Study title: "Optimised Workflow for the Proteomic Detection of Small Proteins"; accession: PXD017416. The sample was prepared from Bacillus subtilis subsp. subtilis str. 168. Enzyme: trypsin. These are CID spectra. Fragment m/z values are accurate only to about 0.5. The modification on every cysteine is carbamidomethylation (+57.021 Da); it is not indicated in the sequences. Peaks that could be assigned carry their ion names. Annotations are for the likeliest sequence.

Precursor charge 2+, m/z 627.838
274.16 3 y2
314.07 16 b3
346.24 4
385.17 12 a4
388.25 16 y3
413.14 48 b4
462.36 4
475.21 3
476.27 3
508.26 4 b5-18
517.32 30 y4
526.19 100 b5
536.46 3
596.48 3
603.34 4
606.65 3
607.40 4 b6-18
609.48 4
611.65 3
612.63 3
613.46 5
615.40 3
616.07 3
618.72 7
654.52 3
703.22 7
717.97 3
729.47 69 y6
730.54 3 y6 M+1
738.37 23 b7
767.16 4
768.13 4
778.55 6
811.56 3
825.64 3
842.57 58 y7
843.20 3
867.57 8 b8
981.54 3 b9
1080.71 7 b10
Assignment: (+26)-DGDVLVLENVR, probability 90%
Mods: an acetaldehyde adduct on the N-terminus
Theoretical neutral mass: 1253.6616 Da
Cleavages seen: 7 of 10
From protein: Phosphoglycerate kinase (pgk, P40924)
Position in protein: 108-118
Organism: Bacillus subtilis
Precursor neutral mass: 1253.661 Da
Residues the ladder does not order: D1-D3, V6-L7